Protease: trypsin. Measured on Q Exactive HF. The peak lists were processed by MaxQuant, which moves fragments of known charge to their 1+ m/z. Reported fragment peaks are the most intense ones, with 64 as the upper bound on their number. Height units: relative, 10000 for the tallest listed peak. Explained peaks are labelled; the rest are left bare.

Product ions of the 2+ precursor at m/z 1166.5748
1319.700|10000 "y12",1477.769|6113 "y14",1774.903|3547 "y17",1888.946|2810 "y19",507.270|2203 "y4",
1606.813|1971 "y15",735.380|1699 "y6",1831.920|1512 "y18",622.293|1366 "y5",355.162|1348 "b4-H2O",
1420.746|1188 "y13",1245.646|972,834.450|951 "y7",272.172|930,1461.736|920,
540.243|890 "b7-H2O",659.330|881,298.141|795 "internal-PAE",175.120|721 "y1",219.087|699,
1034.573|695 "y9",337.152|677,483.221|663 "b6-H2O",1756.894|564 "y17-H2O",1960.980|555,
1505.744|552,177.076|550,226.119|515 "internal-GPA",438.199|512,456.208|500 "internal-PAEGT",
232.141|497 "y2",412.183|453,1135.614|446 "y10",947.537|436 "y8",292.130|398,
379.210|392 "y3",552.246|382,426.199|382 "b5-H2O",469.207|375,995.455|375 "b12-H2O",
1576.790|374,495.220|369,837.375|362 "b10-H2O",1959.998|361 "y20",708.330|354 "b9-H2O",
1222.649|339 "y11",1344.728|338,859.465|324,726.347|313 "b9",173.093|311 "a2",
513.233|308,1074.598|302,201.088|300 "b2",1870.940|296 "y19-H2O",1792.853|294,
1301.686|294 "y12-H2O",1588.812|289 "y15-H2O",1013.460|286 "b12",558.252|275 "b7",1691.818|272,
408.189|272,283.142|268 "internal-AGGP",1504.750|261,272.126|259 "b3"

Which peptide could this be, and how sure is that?
EAATAGGPAEGTPSTSLVLDQFGR - near certain, 99%

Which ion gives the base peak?
m/z 1319.700 is assigned as y12, that is, the last 12 residues (PSTSLVLDQFGR), charge 1+.

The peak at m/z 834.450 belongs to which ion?
The peak at m/z 834.450 is y7: the last 7 residues (VLDQFGR), charge 1+.

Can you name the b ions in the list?
b2, b3, b7, b9 and b12.